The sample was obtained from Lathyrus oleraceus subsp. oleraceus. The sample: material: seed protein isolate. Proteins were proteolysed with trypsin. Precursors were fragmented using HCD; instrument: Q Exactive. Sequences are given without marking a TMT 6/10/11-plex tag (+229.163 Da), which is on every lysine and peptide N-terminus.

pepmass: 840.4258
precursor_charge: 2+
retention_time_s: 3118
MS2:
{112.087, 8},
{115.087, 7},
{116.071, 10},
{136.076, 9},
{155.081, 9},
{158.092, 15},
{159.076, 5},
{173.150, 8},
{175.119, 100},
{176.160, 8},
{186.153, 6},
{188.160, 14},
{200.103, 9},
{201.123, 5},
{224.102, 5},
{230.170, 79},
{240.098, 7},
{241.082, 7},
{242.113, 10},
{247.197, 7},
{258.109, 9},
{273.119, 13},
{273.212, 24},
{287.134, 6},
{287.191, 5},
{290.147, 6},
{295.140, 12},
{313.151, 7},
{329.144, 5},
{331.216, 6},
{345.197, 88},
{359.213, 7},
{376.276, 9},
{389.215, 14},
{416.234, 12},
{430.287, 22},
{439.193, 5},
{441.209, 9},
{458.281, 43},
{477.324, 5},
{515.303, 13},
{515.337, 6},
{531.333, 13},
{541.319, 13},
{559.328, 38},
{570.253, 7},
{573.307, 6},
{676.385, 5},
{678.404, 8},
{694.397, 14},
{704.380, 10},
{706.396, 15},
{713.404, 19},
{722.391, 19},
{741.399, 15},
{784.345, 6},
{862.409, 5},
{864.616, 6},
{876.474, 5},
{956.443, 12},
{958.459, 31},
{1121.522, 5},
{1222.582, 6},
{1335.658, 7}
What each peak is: nothing assigned
Possible identities: unknown
Observed mass: 1678.837 Da